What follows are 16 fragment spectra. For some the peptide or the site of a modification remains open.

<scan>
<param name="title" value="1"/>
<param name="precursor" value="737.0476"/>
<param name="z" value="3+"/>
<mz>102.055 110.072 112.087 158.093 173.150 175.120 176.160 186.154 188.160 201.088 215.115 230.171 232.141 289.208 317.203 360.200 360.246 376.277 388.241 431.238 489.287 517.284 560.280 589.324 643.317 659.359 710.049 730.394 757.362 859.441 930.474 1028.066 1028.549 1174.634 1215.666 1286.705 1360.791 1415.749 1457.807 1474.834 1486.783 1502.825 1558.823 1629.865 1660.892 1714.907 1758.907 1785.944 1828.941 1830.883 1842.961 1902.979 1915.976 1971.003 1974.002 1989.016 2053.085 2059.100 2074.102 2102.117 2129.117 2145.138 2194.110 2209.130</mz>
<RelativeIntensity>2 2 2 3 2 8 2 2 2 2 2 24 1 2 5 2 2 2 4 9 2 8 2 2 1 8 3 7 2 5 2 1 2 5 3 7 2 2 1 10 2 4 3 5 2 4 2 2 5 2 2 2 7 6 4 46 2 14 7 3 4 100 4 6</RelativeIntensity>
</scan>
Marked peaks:
- 175.120: y1
- 232.141: y2
- 360.200: y4
- 431.238: y5
- 560.280: y6
- 317.203: b1
- 388.241: b2
- 517.284: b3
- 659.359: b5
- 730.394: b6
- 859.441: b7
- 930.474: b8
- 1502.825: b11
- 158.093: y1-NH3
- 215.115: y2-NH3
- 643.317: y7-CH4SO
- 757.362: y8-CH4SO
- 1215.666: y10-CH4SO
- 1286.705: y11-CH4SO
- 1415.749: y12-CH4SO
- 1486.783: y13-CH4SO
- 1828.941: y17-CH4SO
- 1714.907: b13-CH4SO
- 1785.944: b14-CH4SO
- 1842.961: b15-CH4SO
- 289.208: a1
- 360.246: a2
- 489.287: a3
- 1474.834: a11
- 2209.130: prec
- 102.055: immonium E
- 112.087: immonium R-NH3
- 230.171: intact tag
Possible identities: {"(+229.16)-SAEAAAEATK(+229.16)NM(+15.99)EAGAGR": 0.99}
PTMs: a TMT 6/10/11-plex tag on the N-terminus, a TMT 6/10/11-plex tag on K10 and oxidation on M12
Calculated mass: 2208.1210 Da
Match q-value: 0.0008
Observed mass: 2208.121 Da
Residues whose order the peaks leave open: T9-N11, G15-A16

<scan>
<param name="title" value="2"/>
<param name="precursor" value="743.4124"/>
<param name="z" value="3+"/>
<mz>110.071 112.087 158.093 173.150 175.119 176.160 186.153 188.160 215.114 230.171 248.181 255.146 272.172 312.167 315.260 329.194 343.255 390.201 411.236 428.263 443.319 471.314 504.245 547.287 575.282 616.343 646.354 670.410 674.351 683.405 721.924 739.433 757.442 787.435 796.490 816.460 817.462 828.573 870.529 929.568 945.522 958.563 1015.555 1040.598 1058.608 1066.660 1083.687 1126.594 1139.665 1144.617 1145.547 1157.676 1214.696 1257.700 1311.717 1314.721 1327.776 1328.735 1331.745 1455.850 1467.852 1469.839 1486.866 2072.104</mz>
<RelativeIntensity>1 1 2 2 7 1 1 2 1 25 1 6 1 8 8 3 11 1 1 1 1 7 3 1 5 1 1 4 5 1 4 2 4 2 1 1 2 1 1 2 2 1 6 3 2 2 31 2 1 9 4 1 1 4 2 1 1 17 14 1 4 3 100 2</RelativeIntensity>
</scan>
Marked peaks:
- 175.119: y1
- 1083.687: y7
- 390.201: b1
- 504.245: b2
- 575.282: b3
- 674.351: b4
- 787.435: b5
- 1145.547: b8
- 158.093: y1-NH3
- 1066.660: y7-NH3
- 547.287: a3
- 646.354: a4
- 112.087: immonium R-NH3
- 230.171: intact tag
Possible identities: {"(+229.16)-C(+57.02)NAVINEDPNNK(+229.16)LIR": 0.99}
PTMs: a TMT 6/10/11-plex tag on the N-terminus, carbamidomethylation on C1 and a TMT 6/10/11-plex tag on K12
Calculated mass: 2227.2149 Da
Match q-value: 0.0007
Observed mass: 2227.215 Da
Residues whose order the peaks leave open: N6-D8, P9-I14

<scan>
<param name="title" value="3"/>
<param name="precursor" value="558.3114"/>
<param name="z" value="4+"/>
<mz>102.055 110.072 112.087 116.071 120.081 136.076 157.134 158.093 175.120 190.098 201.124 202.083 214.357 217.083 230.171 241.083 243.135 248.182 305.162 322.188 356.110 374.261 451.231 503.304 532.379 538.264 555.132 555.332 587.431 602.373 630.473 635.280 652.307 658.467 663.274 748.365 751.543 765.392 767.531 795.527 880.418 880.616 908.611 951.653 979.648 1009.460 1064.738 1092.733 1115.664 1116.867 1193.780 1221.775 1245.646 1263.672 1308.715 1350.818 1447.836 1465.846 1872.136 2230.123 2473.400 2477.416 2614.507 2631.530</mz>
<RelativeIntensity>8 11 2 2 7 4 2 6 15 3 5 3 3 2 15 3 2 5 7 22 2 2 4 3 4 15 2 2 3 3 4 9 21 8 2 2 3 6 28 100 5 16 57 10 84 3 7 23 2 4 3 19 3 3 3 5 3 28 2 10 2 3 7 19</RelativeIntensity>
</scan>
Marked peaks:
- 175.120: y1
- 322.188: y2
- 451.231: y3
- 538.264: y4
- 652.307: y5
- 765.392: y6
- 880.418: y7
- 1009.460: y8
- 587.431: b1
- 658.467: b2
- 795.527: b3
- 908.611: b4
- 979.648: b5
- 1092.733: b6
- 1221.775: b7
- 1350.818: b8
- 1465.846: b9
- 158.093: y1-NH3
- 305.162: y2-NH3
- 635.280: y5-NH3
- 748.365: y6-NH3
- 1447.836: b9-H2O
- 630.473: a2
- 767.531: a3
- 880.616: a4
- 951.653: a5
- 1064.738: a6
- 1193.780: a7
- 202.083: internal NS
- 217.083: internal SE
- 243.135: internal LE
- 102.055: immonium E
- 110.072: immonium H
- 112.087: immonium R-NH3
- 120.081: immonium F
- 230.171: intact tag
Possible identities: {"(+229.16)-K(+229.16)AHLALEEDLNSEFR": 0.99}
PTMs: a TMT 6/10/11-plex tag on the N-terminus and a TMT 6/10/11-plex tag on K1
Calculated mass: 2229.2159 Da
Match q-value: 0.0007
Observed mass: 2229.216 Da
Residues whose order the peaks leave open: none

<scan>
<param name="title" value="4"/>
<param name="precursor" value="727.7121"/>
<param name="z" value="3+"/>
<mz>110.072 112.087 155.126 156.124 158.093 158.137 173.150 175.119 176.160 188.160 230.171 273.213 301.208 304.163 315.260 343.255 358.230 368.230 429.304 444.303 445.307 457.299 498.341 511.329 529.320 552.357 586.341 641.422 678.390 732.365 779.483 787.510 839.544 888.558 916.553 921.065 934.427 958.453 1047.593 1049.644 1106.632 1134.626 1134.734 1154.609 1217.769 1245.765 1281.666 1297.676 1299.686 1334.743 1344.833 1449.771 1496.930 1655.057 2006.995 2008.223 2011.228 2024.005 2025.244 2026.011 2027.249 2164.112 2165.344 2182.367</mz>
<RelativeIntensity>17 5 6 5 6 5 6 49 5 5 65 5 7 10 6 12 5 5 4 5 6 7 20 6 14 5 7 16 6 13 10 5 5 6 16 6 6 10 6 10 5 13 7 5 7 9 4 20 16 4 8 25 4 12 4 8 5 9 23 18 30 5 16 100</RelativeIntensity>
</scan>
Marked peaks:
- 175.119: y1
- 732.365: y6
- 934.427: y8
- 301.208: b1
- 787.510: b3
- 916.553: b4
- 1047.593: b5
- 1134.626: b6
- 1334.743: b8
- 1449.771: b9
- 158.093: y1-NH3
- 273.213: a1
- 888.558: a4
- 1106.632: a6
- 112.087: immonium R-NH3
- 230.171: intact tag
Possible identities: {"(+229.16)-AK(+229.16)EEMSLSDLNSQDR": 0.99}
PTMs: a TMT 6/10/11-plex tag on the N-terminus and a TMT 6/10/11-plex tag on K2
Calculated mass: 2180.1149 Da
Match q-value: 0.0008
Observed mass: 2180.114 Da
Residues whose order the peaks leave open: K2-E3, L10-D14

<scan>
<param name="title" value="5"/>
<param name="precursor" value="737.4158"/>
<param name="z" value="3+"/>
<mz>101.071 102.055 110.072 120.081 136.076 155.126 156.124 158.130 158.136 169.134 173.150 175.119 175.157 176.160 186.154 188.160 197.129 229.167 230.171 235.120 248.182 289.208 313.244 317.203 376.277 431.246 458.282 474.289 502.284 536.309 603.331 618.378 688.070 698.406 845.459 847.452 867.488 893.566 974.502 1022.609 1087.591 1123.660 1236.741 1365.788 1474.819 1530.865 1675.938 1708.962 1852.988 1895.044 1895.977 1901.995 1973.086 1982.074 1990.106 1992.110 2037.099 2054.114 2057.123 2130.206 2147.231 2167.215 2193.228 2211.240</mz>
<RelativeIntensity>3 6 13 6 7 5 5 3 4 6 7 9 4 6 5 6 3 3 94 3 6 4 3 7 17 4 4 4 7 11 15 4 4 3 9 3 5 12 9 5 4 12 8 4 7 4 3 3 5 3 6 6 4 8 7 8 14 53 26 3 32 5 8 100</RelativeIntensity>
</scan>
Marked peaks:
- 376.277: y1
- 536.309: y2
- 893.566: y3
- 1022.609: y4
- 1123.660: y5
- 1236.741: y6
- 1365.788: y7
- 1708.962: y10
- 317.203: b1
- 431.246: b3
- 502.284: b4
- 603.331: b5
- 845.459: b7
- 974.502: b8
- 1087.591: b9
- 698.406: b6-H2O
- 289.208: a1
- 474.289: a4
- 102.055: immonium E
- 230.171: intact tag
Possible identities: {"(+229.16)-SGGATIEELTEK(+229.16)C(+57.02)K(+229.16)": 0.99}
PTMs: a TMT 6/10/11-plex tag on the N-terminus, a TMT 6/10/11-plex tag on K12, carbamidomethylation on C13 and a TMT 6/10/11-plex tag on K14
Calculated mass: 2209.2233 Da
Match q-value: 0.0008
Observed mass: 2209.226 Da
Residues whose order the peaks leave open: I6-E7

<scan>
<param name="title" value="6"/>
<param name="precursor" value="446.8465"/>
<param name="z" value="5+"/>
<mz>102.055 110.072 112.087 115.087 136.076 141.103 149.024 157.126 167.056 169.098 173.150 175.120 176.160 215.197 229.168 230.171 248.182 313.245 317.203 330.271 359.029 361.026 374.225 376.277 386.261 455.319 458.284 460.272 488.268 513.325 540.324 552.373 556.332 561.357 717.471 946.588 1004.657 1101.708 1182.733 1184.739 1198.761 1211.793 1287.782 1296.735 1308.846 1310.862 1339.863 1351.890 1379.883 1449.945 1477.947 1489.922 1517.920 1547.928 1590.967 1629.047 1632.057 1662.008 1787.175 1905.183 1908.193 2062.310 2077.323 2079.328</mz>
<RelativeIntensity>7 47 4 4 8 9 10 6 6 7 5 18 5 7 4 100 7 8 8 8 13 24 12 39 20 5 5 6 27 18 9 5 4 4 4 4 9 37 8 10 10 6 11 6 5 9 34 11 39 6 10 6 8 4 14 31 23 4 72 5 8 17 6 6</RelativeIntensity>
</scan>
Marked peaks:
- 376.277: y1
- 561.357: y3
- 317.203: b1
- 374.225: b2
- 488.268: b3
- 460.272: a3
- 102.055: immonium E
- 110.072: immonium H
- 230.171: intact tag
Possible identities: {"(+229.16)-SGNLTEDDK(+229.16)HNNAK(+229.16)": 0.90}
PTMs: a TMT 6/10/11-plex tag on the N-terminus, a TMT 6/10/11-plex tag on K9 and a TMT 6/10/11-plex tag on K14
Calculated mass: 2229.1958 Da
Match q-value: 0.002
Observed mass: 2229.196 Da
Residues whose order the peaks leave open: L4-N11, N12-A13

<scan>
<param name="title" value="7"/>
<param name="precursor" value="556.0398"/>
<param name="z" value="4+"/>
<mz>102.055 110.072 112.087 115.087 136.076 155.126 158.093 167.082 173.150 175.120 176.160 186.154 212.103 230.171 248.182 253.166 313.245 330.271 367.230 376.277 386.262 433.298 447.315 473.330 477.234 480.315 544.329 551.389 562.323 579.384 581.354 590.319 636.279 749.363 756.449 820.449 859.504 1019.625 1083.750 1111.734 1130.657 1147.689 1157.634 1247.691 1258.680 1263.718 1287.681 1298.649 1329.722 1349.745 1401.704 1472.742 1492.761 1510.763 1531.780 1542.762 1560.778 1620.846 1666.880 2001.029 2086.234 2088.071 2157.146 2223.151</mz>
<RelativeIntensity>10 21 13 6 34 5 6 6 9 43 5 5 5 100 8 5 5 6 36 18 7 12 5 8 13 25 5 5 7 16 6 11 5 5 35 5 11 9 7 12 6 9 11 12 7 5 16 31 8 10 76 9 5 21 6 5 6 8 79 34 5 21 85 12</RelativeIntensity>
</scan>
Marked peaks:
- 175.120: y1
- 820.449: y7
- 477.234: b2
- 590.319: b3
- 859.504: b5
- 1157.634: b9
- 1401.704: b11
- 1472.742: b12
- 158.093: y1-NH3
- 756.449: y7-CH4SO
- 1298.649: y13-CH4SO
- 562.323: a3
- 102.055: immonium E
- 112.087: immonium R-NH3
- 230.171: intact tag
Possible identities: {"(+229.16)-SC(+57.02)ILRPGGSEDASAM(+15.99)LRR": 0.90}
PTMs: a TMT 6/10/11-plex tag on the N-terminus, carbamidomethylation on C2 and oxidation on M15
Calculated mass: 2220.1306 Da
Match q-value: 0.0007
Observed mass: 2220.130 Da
Residues whose order the peaks leave open: S1-C2, L4-R5, P6-S9, E10-D11, S13-R17

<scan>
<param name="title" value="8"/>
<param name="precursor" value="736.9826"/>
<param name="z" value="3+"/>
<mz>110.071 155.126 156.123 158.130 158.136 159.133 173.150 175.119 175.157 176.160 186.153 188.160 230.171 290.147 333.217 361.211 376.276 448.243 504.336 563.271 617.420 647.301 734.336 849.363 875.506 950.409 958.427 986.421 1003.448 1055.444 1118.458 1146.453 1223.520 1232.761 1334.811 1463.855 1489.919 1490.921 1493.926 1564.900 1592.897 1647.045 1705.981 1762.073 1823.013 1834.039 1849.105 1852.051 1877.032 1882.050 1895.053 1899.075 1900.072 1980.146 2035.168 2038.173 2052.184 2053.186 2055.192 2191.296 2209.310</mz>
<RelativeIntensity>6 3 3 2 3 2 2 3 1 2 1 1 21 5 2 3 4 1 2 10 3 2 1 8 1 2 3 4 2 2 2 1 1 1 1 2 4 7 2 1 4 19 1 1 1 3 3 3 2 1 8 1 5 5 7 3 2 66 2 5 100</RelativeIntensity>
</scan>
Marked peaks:
- 175.119: y1
- 290.147: y2
- 647.301: y5
- 950.409: y8
- 1223.520: y10
- 734.336: b4
- 849.363: b5
- 986.421: b6
- 1146.453: b7
- 958.427: a6
- 1118.458: a7
- 110.071: immonium H
- 230.171: intact tag
Possible identities: {"(+229.16)-C(+57.02)SQEDHC(+57.02)LTSDLEDDR": 0.90}
PTMs: a TMT 6/10/11-plex tag on the N-terminus, carbamidomethylation on C1 and carbamidomethylation on C7
Calculated mass: 2207.9262 Da
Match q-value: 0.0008
Observed mass: 2207.926 Da
Residues whose order the peaks leave open: C1-E4, T9-D11, L12-D14

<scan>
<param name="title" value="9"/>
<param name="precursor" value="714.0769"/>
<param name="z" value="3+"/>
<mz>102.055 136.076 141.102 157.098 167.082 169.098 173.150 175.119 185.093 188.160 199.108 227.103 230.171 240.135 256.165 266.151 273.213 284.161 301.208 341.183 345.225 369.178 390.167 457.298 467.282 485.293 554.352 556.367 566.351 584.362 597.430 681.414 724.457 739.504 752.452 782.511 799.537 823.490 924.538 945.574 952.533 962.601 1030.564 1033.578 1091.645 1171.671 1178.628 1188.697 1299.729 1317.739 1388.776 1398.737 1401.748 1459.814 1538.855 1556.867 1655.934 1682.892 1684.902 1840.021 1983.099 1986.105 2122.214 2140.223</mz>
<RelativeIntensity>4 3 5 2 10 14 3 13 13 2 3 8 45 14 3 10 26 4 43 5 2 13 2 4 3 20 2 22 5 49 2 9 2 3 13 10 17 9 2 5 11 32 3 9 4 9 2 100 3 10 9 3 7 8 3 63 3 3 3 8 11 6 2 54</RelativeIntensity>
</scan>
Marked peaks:
- 175.119: y1
- 345.225: y3
- 799.537: y5
- 962.601: y6
- 1091.645: y7
- 1188.697: y8
- 1317.739: y9
- 1388.776: y10
- 1459.814: y11
- 1556.867: y12
- 1655.934: y13
- 1840.021: y15
- 301.208: b1
- 485.293: b3
- 584.362: b4
- 681.414: b5
- 752.452: b6
- 823.490: b7
- 952.533: b8
- 1178.628: b10
- 782.511: y5-NH3
- 945.574: y6-NH3
- 1171.671: y8-NH3
- 1299.729: y9-H2O
- 1538.855: y12-H2O
- 467.282: b3-H2O
- 566.351: b4-H2O
- 273.213: a1
- 457.298: a3
- 556.367: a4
- 724.457: a6
- 924.538: a8
- 2140.223: prec
- 141.102: internal PA-CO
- 157.098: internal PS-CO
- 167.082: internal PS-H2O
- 169.098: internal PA
- 185.093: internal PS
- 199.108: internal EP-CO
- 227.103: internal EP
- 240.135: internal PAA
- 266.151: internal PSV-H2O
- 284.161: internal PSV
- 369.178: internal PAAE
- 390.167: internal PEY
- 102.055: immonium E
- 136.076: immonium Y
- 230.171: intact tag
Possible identities: {"(+229.16)-APSVPAAEPEYPK(+229.16)GIR": 0.99}
PTMs: a TMT 6/10/11-plex tag on the N-terminus and a TMT 6/10/11-plex tag on K13
Calculated mass: 2139.2094 Da
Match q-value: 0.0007
Observed mass: 2139.209 Da
Residues whose order the peaks leave open: P2-S3, P12-K13, G14-I15

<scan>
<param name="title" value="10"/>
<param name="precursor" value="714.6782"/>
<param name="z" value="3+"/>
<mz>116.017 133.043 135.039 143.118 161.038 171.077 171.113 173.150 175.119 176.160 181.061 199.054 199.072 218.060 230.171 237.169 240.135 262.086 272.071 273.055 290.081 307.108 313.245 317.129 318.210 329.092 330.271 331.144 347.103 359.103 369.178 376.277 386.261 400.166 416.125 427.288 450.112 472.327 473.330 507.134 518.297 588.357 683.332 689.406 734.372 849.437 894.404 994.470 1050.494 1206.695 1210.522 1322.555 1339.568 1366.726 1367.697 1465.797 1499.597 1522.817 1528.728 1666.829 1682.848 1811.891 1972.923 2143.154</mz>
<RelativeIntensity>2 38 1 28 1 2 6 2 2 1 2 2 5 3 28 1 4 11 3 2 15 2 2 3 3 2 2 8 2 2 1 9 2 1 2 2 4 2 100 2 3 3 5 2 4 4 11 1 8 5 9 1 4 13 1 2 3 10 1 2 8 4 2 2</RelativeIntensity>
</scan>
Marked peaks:
- 376.277: y1
- 894.404: b5
- 133.043: immonium C(cam)
- 230.171: intact tag
Possible identities: {"(+229.16)-SEM(+15.99)WDVFC(+57.02)YRM(+15.99)K(+229.16)": 0.60, "other": 0.40}
Observed mass: 2141.013 Da

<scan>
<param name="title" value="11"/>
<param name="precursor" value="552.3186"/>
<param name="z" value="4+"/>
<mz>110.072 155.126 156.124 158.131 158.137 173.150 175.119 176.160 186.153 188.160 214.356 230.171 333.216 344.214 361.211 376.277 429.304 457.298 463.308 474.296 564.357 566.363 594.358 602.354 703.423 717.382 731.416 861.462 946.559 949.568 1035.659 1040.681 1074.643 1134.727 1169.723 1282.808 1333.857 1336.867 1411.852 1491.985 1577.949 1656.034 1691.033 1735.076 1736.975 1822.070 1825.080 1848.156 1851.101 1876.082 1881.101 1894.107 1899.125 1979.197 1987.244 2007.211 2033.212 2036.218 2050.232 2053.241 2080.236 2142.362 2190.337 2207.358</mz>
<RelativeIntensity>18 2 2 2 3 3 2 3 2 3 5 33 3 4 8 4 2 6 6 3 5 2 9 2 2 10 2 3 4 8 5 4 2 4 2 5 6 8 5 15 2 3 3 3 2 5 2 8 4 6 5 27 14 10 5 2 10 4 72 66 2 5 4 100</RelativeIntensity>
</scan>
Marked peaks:
- 175.119: y1
- 344.214: b1
- 457.298: b2
- 594.358: b3
- 731.416: b4
- 1040.681: y8-CH4SO
- 1169.723: y9-CH4SO
- 1282.808: y10-CH4SO
- 1411.852: y11-CH4SO
- 429.304: a2
- 566.363: a3
- 703.423: a4
- 110.072: immonium H
- 230.171: intact tag
Possible identities: {"(+229.16)-NLHHELELGVVM(+15.99)GK(+229.16)R": 0.90}
PTMs: a TMT 6/10/11-plex tag on the N-terminus, oxidation on M12 and a TMT 6/10/11-plex tag on K14
Calculated mass: 2205.2458 Da
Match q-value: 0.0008
Observed mass: 2205.245 Da
Residues whose order the peaks leave open: E5-K14

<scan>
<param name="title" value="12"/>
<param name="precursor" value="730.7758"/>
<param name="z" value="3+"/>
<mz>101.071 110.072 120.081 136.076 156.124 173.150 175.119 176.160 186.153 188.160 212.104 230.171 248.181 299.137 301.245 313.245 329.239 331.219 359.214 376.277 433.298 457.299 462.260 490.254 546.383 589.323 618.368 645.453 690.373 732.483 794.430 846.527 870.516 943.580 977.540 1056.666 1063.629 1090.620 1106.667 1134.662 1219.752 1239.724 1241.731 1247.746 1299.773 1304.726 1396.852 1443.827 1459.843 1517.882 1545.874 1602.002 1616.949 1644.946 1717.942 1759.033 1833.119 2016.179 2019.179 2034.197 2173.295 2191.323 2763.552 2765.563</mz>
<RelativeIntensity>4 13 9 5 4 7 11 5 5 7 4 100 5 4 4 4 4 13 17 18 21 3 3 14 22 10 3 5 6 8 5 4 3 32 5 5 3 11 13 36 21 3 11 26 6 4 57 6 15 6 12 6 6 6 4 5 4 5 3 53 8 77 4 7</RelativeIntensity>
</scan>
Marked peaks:
- 376.277: y1
- 433.298: y2
- 546.383: y3
- 645.453: y4
- 732.483: y5
- 846.527: y6
- 943.580: y7
- 1056.666: y8
- 1602.002: y11
- 359.214: b1
- 490.254: b2
- 589.323: b3
- 690.373: b4
- 1134.662: b6
- 1247.746: b7
- 1545.874: b10
- 1644.946: b11
- 870.516: b12-H2O^2
- 331.219: a1
- 462.260: a2
- 1106.667: a6
- 1219.752: a7
- 1517.882: a10
- 1616.949: a11
- 299.137: internal PNS
- 230.171: intact tag
Possible identities: {"(+229.16)-EMVTSK(+229.16)LPNSVLGK(+229.16)": 0.99}
PTMs: a TMT 6/10/11-plex tag on the N-terminus, a TMT 6/10/11-plex tag on K6 and a TMT 6/10/11-plex tag on K14
Calculated mass: 2189.3062 Da
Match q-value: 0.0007
Observed mass: 2189.306 Da
Residues whose order the peaks leave open: S5-K6

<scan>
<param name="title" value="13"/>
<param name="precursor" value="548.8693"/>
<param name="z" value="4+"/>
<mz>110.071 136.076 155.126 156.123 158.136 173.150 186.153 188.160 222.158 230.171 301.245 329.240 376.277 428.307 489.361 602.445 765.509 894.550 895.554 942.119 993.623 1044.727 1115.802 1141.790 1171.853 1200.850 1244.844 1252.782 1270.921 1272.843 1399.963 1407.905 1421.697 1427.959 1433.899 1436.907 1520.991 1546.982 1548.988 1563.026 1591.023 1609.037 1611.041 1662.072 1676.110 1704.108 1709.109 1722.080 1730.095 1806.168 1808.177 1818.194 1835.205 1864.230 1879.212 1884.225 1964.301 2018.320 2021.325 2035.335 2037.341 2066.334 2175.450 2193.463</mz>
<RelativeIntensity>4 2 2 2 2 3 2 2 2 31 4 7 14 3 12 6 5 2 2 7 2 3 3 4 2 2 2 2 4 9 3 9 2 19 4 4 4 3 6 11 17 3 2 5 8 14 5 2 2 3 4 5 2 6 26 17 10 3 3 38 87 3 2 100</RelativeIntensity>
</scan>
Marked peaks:
- 376.277: y1
- 489.361: y2
- 602.445: y3
- 765.509: y4
- 894.550: y5
- 993.623: y6
- 1407.905: y8
- 1864.230: y10
- 329.240: b1
- 428.307: b2
- 1427.959: b7
- 1591.023: b8
- 1704.108: b9
- 301.245: a1
- 1399.963: a7
- 1563.026: a8
- 1676.110: a9
- 136.076: immonium Y
- 230.171: intact tag
Possible identities: {"(+229.16)-VVK(+229.16)GK(+229.16)VEYLLK(+229.16)": 0.99}
PTMs: a TMT 6/10/11-plex tag on the N-terminus, a TMT 6/10/11-plex tag on K3, a TMT 6/10/11-plex tag on K5 and a TMT 6/10/11-plex tag on K11
Calculated mass: 2191.4479 Da
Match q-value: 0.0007
Observed mass: 2191.448 Da
Residues whose order the peaks leave open: G4-K5

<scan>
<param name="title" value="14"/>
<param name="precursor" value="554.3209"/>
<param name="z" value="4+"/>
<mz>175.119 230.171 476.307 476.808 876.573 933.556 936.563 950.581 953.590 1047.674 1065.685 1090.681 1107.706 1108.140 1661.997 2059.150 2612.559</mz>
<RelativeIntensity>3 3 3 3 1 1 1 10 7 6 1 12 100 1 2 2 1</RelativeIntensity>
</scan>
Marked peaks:
- 175.119: y1
- 230.171: intact tag
Possible identities: {"(+229.16)-K(+229.16)K(+229.16)NC(+57.02)TYTQVQTR": 0.60, "other": 0.40}
Observed mass: 2213.254 Da

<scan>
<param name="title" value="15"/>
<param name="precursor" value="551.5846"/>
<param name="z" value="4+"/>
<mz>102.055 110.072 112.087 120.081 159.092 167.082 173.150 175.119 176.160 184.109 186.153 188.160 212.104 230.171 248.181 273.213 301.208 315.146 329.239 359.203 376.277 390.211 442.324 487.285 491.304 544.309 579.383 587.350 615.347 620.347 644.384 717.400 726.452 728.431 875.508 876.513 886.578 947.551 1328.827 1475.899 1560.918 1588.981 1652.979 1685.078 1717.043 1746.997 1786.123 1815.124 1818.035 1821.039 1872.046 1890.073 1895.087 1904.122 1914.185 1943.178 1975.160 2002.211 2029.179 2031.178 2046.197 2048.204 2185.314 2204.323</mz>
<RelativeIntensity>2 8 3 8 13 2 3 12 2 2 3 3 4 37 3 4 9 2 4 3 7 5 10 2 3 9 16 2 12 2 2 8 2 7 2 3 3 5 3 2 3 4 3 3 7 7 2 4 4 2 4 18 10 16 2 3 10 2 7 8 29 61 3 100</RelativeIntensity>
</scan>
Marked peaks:
- 175.119: y1
- 390.211: y3
- 876.513: y5
- 1475.899: y8
- 1588.981: y9
- 1717.043: y11
- 301.208: b1
- 487.285: b2
- 544.309: b3
- 615.347: b4
- 728.431: b5
- 1685.078: b9
- 273.213: a1
- 587.350: a4
- 102.055: immonium E
- 112.087: immonium R-NH3
- 159.092: immonium W
- 230.171: intact tag
Possible identities: {"(+229.16)-AWGALIK(+229.16)EK(+229.16)EQSR": 0.99}
PTMs: a TMT 6/10/11-plex tag on the N-terminus, a TMT 6/10/11-plex tag on K7 and a TMT 6/10/11-plex tag on K9
Calculated mass: 2202.3093 Da
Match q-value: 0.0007
Observed mass: 2202.309 Da
Residues whose order the peaks leave open: I6-E8, Q11-S12

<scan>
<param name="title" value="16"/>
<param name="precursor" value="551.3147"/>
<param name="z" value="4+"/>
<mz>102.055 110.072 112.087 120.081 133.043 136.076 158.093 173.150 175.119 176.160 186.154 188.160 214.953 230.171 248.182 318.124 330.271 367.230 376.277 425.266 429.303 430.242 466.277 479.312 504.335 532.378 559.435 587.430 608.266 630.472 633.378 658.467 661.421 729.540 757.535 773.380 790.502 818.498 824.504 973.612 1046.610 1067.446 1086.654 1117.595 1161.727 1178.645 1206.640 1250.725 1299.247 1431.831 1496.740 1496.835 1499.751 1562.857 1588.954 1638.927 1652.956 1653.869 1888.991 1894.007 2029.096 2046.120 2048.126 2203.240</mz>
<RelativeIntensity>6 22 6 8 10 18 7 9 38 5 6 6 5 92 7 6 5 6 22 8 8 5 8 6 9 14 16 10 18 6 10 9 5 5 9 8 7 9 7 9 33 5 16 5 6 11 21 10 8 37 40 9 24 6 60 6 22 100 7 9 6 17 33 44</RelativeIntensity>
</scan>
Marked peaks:
- 175.119: y1
- 532.378: y2
- 661.421: y3
- 587.430: b1
- 479.312: b4^2
- 1086.654: b5
- 158.093: y1-NH3
- 559.435: a1
- 102.055: immonium E
- 112.087: immonium R-NH3
- 136.076: immonium Y
- 230.171: intact tag
Possible identities: {"(+229.16)-K(+229.16)LQEEYYEEK(+229.16)R": 0.99}
PTMs: a TMT 6/10/11-plex tag on the N-terminus, a TMT 6/10/11-plex tag on K1 and a TMT 6/10/11-plex tag on K10
Calculated mass: 2201.2301 Da
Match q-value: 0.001
Observed mass: 2201.230 Da
Residues whose order the peaks leave open: L2-E4, Y6-E8

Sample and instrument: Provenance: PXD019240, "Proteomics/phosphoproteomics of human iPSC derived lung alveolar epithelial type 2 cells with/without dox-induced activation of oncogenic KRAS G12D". The sample is from Homo sapiens. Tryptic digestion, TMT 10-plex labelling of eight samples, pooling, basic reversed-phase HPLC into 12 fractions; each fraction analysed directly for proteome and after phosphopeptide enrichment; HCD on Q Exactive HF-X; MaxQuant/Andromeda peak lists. The protease used was trypsin. The data come from Q Exactive HF-X. These are deconvoluted peaks, so an ion of higher charge, the precursor included, can appear at its 1+ m/z.